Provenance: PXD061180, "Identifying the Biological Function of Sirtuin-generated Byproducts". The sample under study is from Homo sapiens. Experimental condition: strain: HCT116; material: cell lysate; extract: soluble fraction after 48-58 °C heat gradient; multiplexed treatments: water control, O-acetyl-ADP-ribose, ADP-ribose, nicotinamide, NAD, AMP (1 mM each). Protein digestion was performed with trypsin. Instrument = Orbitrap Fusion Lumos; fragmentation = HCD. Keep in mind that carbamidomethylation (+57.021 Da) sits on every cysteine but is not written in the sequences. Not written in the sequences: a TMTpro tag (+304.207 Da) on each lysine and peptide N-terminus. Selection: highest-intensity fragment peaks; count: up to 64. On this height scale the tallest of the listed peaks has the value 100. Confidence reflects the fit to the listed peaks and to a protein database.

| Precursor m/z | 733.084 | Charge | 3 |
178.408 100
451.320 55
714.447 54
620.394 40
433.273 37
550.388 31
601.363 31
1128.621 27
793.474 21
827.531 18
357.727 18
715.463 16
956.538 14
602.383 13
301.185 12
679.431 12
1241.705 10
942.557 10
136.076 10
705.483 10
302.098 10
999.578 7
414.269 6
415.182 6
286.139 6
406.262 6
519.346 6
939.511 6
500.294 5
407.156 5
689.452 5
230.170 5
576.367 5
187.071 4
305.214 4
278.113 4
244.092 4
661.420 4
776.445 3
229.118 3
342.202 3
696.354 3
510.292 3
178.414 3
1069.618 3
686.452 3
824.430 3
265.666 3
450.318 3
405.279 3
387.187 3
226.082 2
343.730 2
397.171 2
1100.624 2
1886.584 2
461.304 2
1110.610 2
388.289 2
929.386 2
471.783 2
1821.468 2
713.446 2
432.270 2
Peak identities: 136.076: imm Y | 187.071: internal-GE | 226.082: internal-NE-H2O | 229.118: internal-ID | 244.092: internal-NE | 278.113: internal-YN | 286.139: internal-IDG | 302.098: internal-DGE | 305.214: cleaved tag | 342.202: internal-IID | 405.279: a1 | 407.156: internal-YNE | 415.182: internal-IDGE | 433.273: b1 | 451.320: y1 | 510.292: internal-PAIID | 550.388: y2 | 601.363: b3 | 661.420: y3-H2O | 679.431: y3 | 686.452: a4 | 714.447: b4 | 776.445: y4-NH3 | 793.474: y4 | 827.531: b5 | 939.511: y5-NH3 | 942.557: b6 | 956.538: y5 | 999.578: b7 | 1069.618: y6 | 1100.624: a8 | 1110.610: b8-H2O | 1128.621: b8 | 1241.705: b9
Suggested sequence: QPAIIDGELYNEVK (very strong, 99%)
PTMs: only the fixed ones; Calculated mass: 2196.2287 Da; Intensity explained: 60%; Cleavages seen: 12 of 13; From protein: Nuclear migration protein nudC (NUDC, Q9Y266); Location: 214-227; Residues the ladder does not order: P2-A3